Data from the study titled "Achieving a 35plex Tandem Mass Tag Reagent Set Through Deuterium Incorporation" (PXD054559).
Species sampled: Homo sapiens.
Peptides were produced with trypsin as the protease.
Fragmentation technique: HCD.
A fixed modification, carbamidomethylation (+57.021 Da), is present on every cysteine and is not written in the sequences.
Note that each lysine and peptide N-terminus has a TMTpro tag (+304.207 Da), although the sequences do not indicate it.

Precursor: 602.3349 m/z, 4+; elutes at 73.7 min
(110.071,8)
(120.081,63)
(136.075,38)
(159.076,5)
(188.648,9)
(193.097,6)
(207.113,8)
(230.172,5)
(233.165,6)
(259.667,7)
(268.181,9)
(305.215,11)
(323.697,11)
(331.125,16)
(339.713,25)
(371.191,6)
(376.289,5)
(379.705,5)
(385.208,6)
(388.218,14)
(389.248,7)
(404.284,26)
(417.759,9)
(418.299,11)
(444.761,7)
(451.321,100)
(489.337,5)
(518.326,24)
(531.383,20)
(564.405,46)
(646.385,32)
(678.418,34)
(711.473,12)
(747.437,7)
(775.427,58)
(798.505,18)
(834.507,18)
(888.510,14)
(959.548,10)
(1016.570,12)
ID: VNQELAGYTGGDVSFIK, near certain, 99%
Modifications: only the fixed ones
Formula: C96[13C]14H174N22[15N]4O33
Precursor mass error: +0.7 ppm
Explained intensity: 69%
Bonds covered: 11 of 16
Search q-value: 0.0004
From protein: Sorting and assembly machinery component 50 homolog (SAMM50, Q9Y512)
Location: 281-297
Protein's organism: Homo sapiens
Stretches of unproven order: Y8-V13
Assigned peaks:
120.081 → imm. F
136.075 → imm. Y
159.076 → TG internal
305.215 → tag ion
331.125 → TGGD internal
371.191 → QEL internal
376.289 → a1
404.284 → b1
451.321 → y1
518.326 → b2
564.405 → y2
646.385 → b3
711.473 → y3
747.437 → a4
775.427 → b4
798.505 → y4
888.510 → b5
959.548 → b6
1016.570 → b7